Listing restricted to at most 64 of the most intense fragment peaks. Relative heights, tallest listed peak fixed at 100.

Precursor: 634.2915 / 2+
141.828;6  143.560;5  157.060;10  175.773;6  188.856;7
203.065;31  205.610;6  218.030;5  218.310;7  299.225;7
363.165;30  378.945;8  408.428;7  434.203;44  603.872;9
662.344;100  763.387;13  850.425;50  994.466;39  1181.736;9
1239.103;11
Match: SDAGSSTPTTSTR
Confidence: strong
Mods: none
Theoretical neutral mass: 1266.5688 Da
Explained intensity: 57%
Precursor neutral mass: 1266.568 Da
Cleavage: one end was not made by the enzyme
Order taken from the database: S1-D2, G4-S5, P8-R13
Fragment assignments: 662.344 y6 | 763.387 y7 | 850.425 y8 | 994.466 y10 | 203.065 b2

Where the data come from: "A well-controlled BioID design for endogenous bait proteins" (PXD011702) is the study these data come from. Organism: Homo sapiens. For digestion, trypsin was used. The experiment used Q Exactive as its mass spectrometer. Where isotope peaks gave a fragment's charge, it was converted to its singly charged m/z.